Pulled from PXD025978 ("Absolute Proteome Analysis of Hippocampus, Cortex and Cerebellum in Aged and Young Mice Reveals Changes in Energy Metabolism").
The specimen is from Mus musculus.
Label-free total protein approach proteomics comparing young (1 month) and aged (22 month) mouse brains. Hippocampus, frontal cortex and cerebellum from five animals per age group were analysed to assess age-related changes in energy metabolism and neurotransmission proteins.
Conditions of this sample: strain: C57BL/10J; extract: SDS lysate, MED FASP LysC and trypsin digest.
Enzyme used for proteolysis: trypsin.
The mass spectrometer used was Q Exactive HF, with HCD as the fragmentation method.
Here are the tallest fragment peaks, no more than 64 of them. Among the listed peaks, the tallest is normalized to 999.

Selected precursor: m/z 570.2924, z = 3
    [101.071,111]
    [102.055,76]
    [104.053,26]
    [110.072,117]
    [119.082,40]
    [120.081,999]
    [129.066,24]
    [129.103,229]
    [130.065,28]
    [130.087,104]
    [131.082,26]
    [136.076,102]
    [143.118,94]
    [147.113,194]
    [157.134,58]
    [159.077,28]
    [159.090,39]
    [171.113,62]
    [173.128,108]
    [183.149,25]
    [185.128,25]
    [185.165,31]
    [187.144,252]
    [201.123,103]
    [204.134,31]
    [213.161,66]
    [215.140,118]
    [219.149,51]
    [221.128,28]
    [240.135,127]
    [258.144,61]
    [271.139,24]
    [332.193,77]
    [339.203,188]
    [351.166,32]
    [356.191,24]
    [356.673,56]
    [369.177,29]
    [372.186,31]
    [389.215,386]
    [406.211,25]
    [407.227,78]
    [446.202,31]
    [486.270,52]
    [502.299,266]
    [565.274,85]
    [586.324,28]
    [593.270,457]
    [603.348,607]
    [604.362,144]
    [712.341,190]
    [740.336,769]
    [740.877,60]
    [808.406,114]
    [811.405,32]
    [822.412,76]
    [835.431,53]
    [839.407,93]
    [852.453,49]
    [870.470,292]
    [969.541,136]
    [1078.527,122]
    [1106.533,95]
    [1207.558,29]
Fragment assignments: 120.081 imm. F, 740.336 b6, 603.348 y6, 593.270 b5, 389.215 y4, 870.470 y9, 502.299 y5, 187.144 int. LT-28, 129.103 y1-18, 147.113 y1, 712.341 a6, 969.541 y10, 1078.527 a10, 215.140 int. LT, 101.071 imm. Q, 130.087 y1-17, 1106.533 b10, 143.118 int. GL-28, 839.407 b7, 565.274 a5, 332.193 y3, 171.113 int. GL, 258.144 y2-17, 852.453 y9-18, 446.202 b4, 372.186 y4-17, 369.177 int. N[-17.0265]GLT, 586.324 y6-17, 356.191 int. LGGQ
Match: DRSSFFVN[-17.0265]GLTLGGQK
Chance of being right: 0.70
Competing matches: none found
Precursor neutral mass: 1707.855 Da